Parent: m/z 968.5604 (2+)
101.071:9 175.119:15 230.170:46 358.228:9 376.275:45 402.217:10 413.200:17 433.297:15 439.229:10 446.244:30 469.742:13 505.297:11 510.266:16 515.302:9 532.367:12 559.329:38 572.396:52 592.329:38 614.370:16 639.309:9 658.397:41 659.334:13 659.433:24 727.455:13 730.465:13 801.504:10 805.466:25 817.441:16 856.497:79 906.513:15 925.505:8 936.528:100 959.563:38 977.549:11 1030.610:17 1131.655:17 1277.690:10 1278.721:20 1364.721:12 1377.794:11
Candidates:
* (tmt)-SEIVFTAGTAASPVK(tmt) [99%]
Error: -1.0 ppm
Share of listed intensity explained: 52%
Backbone bonds with an ion: 11 of 14
Measured neutral mass: 1935.106 Da
Identified fragments: cleaved tag 230.170, y1 376.275, b2 446.244, b3 559.329, y3 572.396, b4 658.397, y4 659.433, y5 730.465, y6 801.504, b5 805.466, b6 906.513, y8 959.563, b7 977.549, y9 1030.610, y10 1131.655, b11 1277.690, y11 1278.721, b12 1364.721, y12 1377.794

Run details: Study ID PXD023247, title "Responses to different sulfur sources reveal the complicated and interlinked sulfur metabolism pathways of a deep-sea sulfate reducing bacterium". The sample was prepared from Oceanidesulfovibrio marinus. Sample details: run type: fraction series; strain: CS1; material: cells. The digestion used trypsin. Acquisition details: instrument Q Exactive Plus, fragmentation HCD.